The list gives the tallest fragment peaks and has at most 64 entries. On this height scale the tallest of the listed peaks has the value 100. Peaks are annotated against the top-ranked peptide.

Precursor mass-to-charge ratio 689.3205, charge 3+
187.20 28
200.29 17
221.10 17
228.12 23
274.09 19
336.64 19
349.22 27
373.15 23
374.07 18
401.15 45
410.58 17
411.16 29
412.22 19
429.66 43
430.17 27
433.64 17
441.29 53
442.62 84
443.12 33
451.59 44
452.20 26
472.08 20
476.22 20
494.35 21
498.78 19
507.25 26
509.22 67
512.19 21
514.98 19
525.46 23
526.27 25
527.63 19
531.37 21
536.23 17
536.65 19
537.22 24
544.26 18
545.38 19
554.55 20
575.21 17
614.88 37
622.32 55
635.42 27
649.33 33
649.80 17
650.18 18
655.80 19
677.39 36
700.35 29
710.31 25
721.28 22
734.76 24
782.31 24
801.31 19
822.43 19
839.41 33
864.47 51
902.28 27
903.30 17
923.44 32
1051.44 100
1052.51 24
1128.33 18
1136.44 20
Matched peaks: y3 +SDK at 349.22, y4 +C[Carbamidomethyl] at 509.22, y5 +I at 622.32, y6 +V at 721.28, y7 +T at 822.43, y8 +T at 923.44, y10 +GA at 1051.44, y10^2 at 526.27, b3 +RM[Oxidation]H at 441.29, b3^2 at 221.10, b4 +A at 512.19, b5^2 +C[Carbamidomethyl] at 336.64, b6 +E at 801.31, b6^2 at 401.15, b7 +T at 902.28, b7^2 at 451.59, b9^2 +IG at 537.22, b7+i at 903.30, y10+i at 1052.51
Top hit: RM[Oxidation]HAC[Carbamidomethyl]ETIGATTVIC[Carbamidomethyl]SDK
Reliability: confident, 99%
Mods: oxidation on M2, carbamidomethylation on C5 and carbamidomethylation on C15 | Protein: Calcium-translocating P-type ATPase, PMCA-type (Tery_4809, Q10VG7) | Location: 408-425 | Precursor neutral mass: 2064.940 Da | Stretches of unproven order: R1-H3, S16-K18

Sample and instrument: Sample from Trichodesmium erythraeum IMS101. Conditions of this sample: strain: IMS101. Cleavage enzyme: trypsin. Instrument = Orbitrap Fusion. The fragment scans are low resolution (about ±0.5 m/z).